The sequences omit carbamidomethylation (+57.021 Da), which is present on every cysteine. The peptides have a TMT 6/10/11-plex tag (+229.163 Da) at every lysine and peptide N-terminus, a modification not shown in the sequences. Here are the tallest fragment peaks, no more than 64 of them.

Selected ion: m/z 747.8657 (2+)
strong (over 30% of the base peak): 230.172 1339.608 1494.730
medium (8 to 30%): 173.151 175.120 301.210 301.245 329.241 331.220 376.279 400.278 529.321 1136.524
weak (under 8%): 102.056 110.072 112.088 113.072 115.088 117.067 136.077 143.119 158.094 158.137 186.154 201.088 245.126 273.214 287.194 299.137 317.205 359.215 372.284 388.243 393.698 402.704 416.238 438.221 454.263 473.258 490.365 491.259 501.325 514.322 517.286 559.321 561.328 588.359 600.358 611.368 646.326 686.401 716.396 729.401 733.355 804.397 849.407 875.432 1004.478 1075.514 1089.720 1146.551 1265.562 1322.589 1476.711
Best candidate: EGTESAAEAASSR
Match confidence: secure
Lower-ranked matches: none close
PTMs: only the fixed ones; Precursor mass error: +0.5 ppm; Matched intensity: 51%; Bonds covered: 11 of 12; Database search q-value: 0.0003; Taxon: Cupriavidus necator; Observed mass: 1493.717 Da; Order not fixed by the main ion series: none
Explained peaks:
- 102.06: imm(E)
- 112.09: imm(R-NH3)
- 158.09: y1-NH3
- 175.12: y1
- 230.17: whole tag
- 245.13: y2-NH3
- 331.22: a1
- 359.22: b1
- 388.24: a2
- 416.24: b2
- 491.26: y5
- 517.29: b3
- 646.33: b4
- 733.36: b5
- 804.40: b6
- 849.41: y9
- 875.43: b7
- 1004.48: b8
- 1075.51: b9
- 1136.52: y12
- 1146.55: b10
- 1494.73: p

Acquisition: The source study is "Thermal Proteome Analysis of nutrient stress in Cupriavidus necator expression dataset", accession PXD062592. Species: Cupriavidus necator H16. Sample conditions: strain: H16; material: cells. The protease here was trypsin. The data come from Q Exactive. Multiply charged fragments may be listed at their singly charged m/z, since the data were charge-deconvoluted.